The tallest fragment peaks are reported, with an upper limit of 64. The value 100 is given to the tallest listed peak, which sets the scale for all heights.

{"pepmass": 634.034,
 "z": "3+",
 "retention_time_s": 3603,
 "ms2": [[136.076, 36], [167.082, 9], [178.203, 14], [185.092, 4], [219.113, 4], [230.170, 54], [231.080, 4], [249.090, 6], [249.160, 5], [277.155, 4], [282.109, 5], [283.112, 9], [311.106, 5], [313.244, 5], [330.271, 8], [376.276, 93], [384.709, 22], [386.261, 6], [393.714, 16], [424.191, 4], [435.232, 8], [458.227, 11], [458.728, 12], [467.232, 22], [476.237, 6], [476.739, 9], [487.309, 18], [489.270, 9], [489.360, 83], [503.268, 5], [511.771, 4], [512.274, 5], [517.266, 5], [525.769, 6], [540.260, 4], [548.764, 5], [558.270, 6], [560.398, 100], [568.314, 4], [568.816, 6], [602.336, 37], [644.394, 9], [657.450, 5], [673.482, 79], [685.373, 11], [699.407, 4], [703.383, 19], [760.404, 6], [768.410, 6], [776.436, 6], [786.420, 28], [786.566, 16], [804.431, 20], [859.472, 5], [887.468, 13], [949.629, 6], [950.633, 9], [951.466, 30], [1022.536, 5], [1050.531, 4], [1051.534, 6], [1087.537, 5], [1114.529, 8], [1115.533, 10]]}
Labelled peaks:
- y1, 376.276
- y2, 489.360
- y3, 560.398
- y4, 673.482
- y5, 786.566
- y6, 949.629
- b2, 487.309
- b3, 602.336
- b4, 703.383
- b5, 804.431
- b6, 951.466
- b6(2+), 476.237
- b7, 1114.529
- b4-H2O, 685.373
- b5-H2O, 786.420
- b5-H2O(2+), 393.714
- b6-CH4SO, 887.468
- b6-H2O(2+), 467.232
- b7-CH4SO, 1050.531
- b7-H2O(2+), 548.764
- a1, 330.271
- a5, 776.436
- int(TM[+15.9949]-H2O), 231.080
- int(TM[+15.9949]), 249.090
- int(YL-CO), 249.160
- int(YL), 277.155
- int(M[+15.9949]Y-CO), 283.112
- int(M[+15.9949]Y), 311.106
- int(M[+15.9949]YL), 424.191
- imm. Y, 136.076
- intact tag, 230.170
- b7 M+1, 1115.533
Match: K[+229.1629]EDTTM[+15.9949]YLLALK[+229.1629] (confidence 0.98)
Chemical formula: C80[13C]8H148N16[15N]2O25S; Explained intensity: 77%; Protein: Microsomal triglyceride transfer protein large subunit (Mttp, O08601); Residues: 467-478; Species: Mus musculus; Residues whose order the peaks leave open: K1-E2

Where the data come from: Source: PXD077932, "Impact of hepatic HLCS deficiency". Material from Mus musculus was analysed. Conditions of this sample: run type: fraction series; material: liver; genotype: Hlcs floxed; time: 24 h fasted; tmt mix: eGFP-injected control and iCre-injected Hlcs liver knockout; fraction: 6. Proteolytic enzyme: trypsin. Spectra were acquired by HCD fragmentation; the instrument was Orbitrap Fusion Lumos.